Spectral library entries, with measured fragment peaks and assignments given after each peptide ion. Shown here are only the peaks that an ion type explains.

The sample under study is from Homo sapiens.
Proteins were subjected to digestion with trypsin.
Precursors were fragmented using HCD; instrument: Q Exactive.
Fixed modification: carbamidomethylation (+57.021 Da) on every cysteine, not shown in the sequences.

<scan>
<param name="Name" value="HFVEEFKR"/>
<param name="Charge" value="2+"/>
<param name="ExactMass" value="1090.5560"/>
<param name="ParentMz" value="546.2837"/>
<mass>110.071 112.087 120.081 158.093 175.119 257.139 285.134 366.191 537.273 708.363 807.433 954.504</mass>
<I>1000 69 179 83 299 198 187 59 57 68 190 138</I>
<label>"immonium H" "immonium R-NH3" "immonium F" "y_1-NH3" "y_1" "a_2" "b_2" "b_3-H2O" "precursor-H2O²⁺" "y_5" "y_6" "y_7"</label>
</scan>
ID confidence: high

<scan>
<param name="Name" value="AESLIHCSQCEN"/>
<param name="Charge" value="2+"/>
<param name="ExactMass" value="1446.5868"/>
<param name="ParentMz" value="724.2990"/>
<mass>110.071 133.042 133.060 173.092 173.128 201.087 201.122 244.094 251.150 262.084 262.102 270.107 272.067 288.118 290.080 298.097 373.204 376.125 383.190 401.202 404.121 405.104 411.179 422.132 451.262 513.188 514.285 593.751 623.345 624.256 649.759 651.343 658.273 715.290 715.787 797.247 811.381 898.407 934.311 1008.450 1026.463 1047.391 1186.497 1247.500 1315.540</mass>
<I>689 476 1000 807 146 712 102 463 115 140 167 353 94 336 336 292 83 82 202 181 111 78 69 493 68 82 102 171 83 118 98 245 472 229 387 69 163 202 245 162 595 91 347 124 245</I>
<label>"immonium H" "immonium C(cam)" "y_1" "a_2" "int. SL-CO" "b_2" "int. SL" "y_2-H2O" "int. IH" "int. CE-CO" "y_2" "b_3-H2O" "int. CE-H2O" "b_3" "int. CE" "int. HC" "a_4" "int. CSQ" "b_4-H2O" "b_4" "y_3-H2O" "y_3-NH3" "int. IHC" "y_3" "int. SLIH" "int. HCSQ" "b_5" "b_10²⁺" "a_6" "y_10²⁺" "b_11-NH3²⁺" "b_6" "b_11²⁺" "precursor-H2O²⁺" "precursor-NH3²⁺" "y_6" "b_7" "b_8" "y_7" "b_9-H2O" "b_9" "y_8" "b_10" "y_10" "b_11"</label>
</scan>
ID confidence: very high

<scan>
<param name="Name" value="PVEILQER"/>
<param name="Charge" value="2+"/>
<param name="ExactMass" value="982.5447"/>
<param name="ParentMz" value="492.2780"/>
<mass>112.087 158.092 169.133 175.119 197.128 199.180 201.123 215.138 227.174 229.117 242.150 243.134 287.135 326.171 415.191 421.244 432.219 439.254 545.303 658.388 769.421 787.429 886.499</mass>
<I>64 124 1000 475 511 40 70 94 34 101 59 64 33 243 36 48 84 62 223 252 53 823 295</I>
<label>"immonium R-NH3" "y_1-NH3" "a_2" "y_1" "b_2" "int. IL-CO" "int. VE-CO" "int. EI-CO" "int. IL" "int. VE" "int. LQ" "int. EI" "y_2-NH3" "b_3" "y_3-NH3" "b_4-H2O" "y_3" "b_4" "y_4" "y_5" "y_6-H2O" "y_6" "y_7"</label>
</scan>
ID confidence: very high